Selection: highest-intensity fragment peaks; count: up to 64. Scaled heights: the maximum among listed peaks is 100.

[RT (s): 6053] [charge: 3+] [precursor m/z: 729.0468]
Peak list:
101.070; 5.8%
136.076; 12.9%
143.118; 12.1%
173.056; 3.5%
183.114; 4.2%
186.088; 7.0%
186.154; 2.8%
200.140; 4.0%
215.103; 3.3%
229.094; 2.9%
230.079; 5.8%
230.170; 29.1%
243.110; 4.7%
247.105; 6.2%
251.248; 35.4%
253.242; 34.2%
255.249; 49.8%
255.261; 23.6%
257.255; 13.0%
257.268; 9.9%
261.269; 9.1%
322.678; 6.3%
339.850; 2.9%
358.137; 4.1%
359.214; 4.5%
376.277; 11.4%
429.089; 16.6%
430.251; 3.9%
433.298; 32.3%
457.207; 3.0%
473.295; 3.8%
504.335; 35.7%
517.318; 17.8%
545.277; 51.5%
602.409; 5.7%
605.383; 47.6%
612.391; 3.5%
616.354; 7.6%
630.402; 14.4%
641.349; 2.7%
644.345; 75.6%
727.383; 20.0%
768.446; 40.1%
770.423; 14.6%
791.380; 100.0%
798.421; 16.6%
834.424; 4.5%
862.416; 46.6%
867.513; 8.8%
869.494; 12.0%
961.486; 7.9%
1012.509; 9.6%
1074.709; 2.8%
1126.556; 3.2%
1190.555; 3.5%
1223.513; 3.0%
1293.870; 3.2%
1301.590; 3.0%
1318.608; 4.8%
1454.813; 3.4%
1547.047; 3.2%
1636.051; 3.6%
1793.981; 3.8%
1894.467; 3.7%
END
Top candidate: [TMT6plex]-EADVM[Oxidation]AVDGGQVYTAGK[TMT6plex] 99%
Molecular formula: C88[13C]8H155N21[15N]2O32S
Monoisotopic mass: 2184.1138 Da
Mass error: +2.2 ppm
Taxon: Cyprinodon variegatus
Precursor neutral mass: 2184.119 Da
Order not fixed by the main ion series: D8-G10
Explained peaks:
* 376.28 = y1
* 433.30 = y2
* 504.34 = y3
* 605.38 = y4
* 768.45 = y5
* 867.51 = y6
* 359.21 = b1
* 430.25 = b2
* 545.28 = b3
* 644.35 = b4
* 791.38 = b5
* 862.42 = b6
* 961.49 = b7
* 1190.56 = b10
* 1318.61 = b11
* 727.38 = b5-CH4SO
* 798.42 = b6-CH4SO
* 1012.51 = b8-CH4SO
* 1126.56 = b10-CH4SO
* 1301.59 = b11-NH3
* 616.35 = a4
* 834.42 = a6
* 173.06 = int. DG
* 186.09 = int. GQ
* 215.10 = int. DV
* 230.08 = int. DGG
* 243.11 = int. GGQ
* 358.14 = int. DGGQ
* 101.07 = imm. Q
* 136.08 = imm. Y
* 230.17 = whole tag

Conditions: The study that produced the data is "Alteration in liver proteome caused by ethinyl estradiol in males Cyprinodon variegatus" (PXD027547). The sample analysed here came from Cyprinodon variegatus. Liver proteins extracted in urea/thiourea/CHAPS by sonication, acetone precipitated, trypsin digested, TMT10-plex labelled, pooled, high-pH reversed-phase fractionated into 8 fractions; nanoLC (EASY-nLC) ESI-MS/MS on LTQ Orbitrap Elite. Recorded for this sample: run type: fraction series; material: liver; sex: male; TMT mix: 5 ethinyl estradiol 100 ng/L pools and 5 solvent control (DMSO) pools; time: 7 days exposure. The peptides result from digestion with trypsin. Acquisition was done on LTQ Orbitrap Elite.